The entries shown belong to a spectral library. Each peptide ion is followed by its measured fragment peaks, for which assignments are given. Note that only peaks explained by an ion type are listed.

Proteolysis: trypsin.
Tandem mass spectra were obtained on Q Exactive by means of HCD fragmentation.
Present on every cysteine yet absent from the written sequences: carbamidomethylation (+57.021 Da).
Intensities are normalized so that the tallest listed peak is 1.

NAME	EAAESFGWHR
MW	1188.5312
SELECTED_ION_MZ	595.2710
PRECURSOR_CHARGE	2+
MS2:
m/z = 84.045 | y = 0.42 | id = imm. E-H2O; m/z = 102.055 | y = 0.56 | id = a1; m/z = 110.072 | y = 0.32 | id = imm. H;
m/z = 115.087 | y = 0.16 | id = AA-CO internal; m/z = 120.081 | y = 0.55 | id = imm. F; m/z = 143.081 | y = 0.26 | id = AA internal;
m/z = 158.092 | y = 0.16 | id = y1-NH3; m/z = 173.092 | y = 0.66 | id = a2; m/z = 175.119 | y = 1.00 | id = y1;
m/z = 183.076 | y = 0.26 | id = b2-H2O; m/z = 201.087 | y = 0.87 | id = b2; m/z = 254.113 | y = 0.25 | id = b3-H2O;
m/z = 272.124 | y = 0.28 | id = b3; m/z = 312.179 | y = 0.31 | id = y2; m/z = 395.192 | y = 0.18 | id = y6²⁺;
m/z = 450.710 | y = 0.18 | id = y7-H2O²⁺; m/z = 495.231 | y = 0.37 | id = y8²⁺; m/z = 498.254 | y = 0.18 | id = y3;
m/z = 538.245 | y = 0.16 | id = y4-NH3; m/z = 555.278 | y = 0.74 | id = y4; m/z = 586.263 | y = 0.57 | id = prec-H2O²⁺;
m/z = 702.342 | y = 0.65 | id = y5; m/z = 789.379 | y = 1.00 | id = y6; m/z = 918.422 | y = 0.41 | id = y7;
m/z = 989.457 | y = 0.41 | id = y8
//
P(correct): 99%

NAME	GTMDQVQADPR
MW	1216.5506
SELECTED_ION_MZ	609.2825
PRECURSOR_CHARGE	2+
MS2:
m/z = 84.045 | y = 0.11 | id = imm. Q-NH3; m/z = 101.071 | y = 0.15 | id = imm. Q; m/z = 104.053 | y = 0.20 | id = imm. M;
m/z = 131.081 | y = 0.06 | id = a2; m/z = 159.076 | y = 0.10 | id = b2; m/z = 175.119 | y = 0.19 | id = y1;
m/z = 272.171 | y = 1.00 | id = y2; m/z = 375.132 | y = 0.04 | id = MDQ internal; m/z = 458.240 | y = 0.07 | id = y4;
m/z = 586.294 | y = 0.22 | id = y5; m/z = 600.286 | y = 0.07 | id = prec-H2O²⁺; m/z = 614.250 | y = 0.04 | id = b6-H2O;
m/z = 685.375 | y = 0.10 | id = y6; m/z = 813.426 | y = 0.06 | id = y7; m/z = 928.452 | y = 0.11 | id = y8;
m/z = 1059.480 | y = 0.04 | id = y9
//
P(correct): 99%

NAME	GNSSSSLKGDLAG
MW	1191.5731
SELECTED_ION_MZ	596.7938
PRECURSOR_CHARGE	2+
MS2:
m/z = 84.081 | y = 0.35 | id = imm. K-NH3; m/z = 86.097 | y = 0.96 | id = imm. L/I; m/z = 87.056 | y = 0.08 | id = imm. N;
m/z = 144.076 | y = 0.06 | id = a2; m/z = 147.076 | y = 1.00 | id = y2; m/z = 155.045 | y = 0.25 | id = b2-NH3;
m/z = 157.133 | y = 0.16 | id = LA-CO internal; m/z = 172.071 | y = 0.90 | id = b2; m/z = 185.127 | y = 0.17 | id = LA internal;
m/z = 202.082 | y = 0.17 | id = NS internal; m/z = 241.092 | y = 0.16 | id = b3-H2O; m/z = 242.076 | y = 0.08 | id = b3-NH3;
m/z = 259.103 | y = 0.31 | id = b3; m/z = 357.174 | y = 0.06 | id = y4-H2O; m/z = 414.235 | y = 0.12 | id = LKGD internal;
m/z = 560.300 | y = 0.27 | id = y6; m/z = 587.790 | y = 0.06 | id = prec-H2O²⁺; m/z = 588.293 | y = 0.07 | id = prec-H2O²⁺+i;
m/z = 673.386 | y = 0.21 | id = y7; m/z = 743.392 | y = 0.23 | id = y8-NH3; m/z = 760.417 | y = 0.33 | id = y8;
m/z = 847.448 | y = 0.51 | id = y9; m/z = 934.475 | y = 0.34 | id = y10; m/z = 1021.516 | y = 0.31 | id = y11;
m/z = 1029.480 | y = 0.15 | id = b11-NH3; m/z = 1046.508 | y = 0.27 | id = b11
//
P(correct): 99%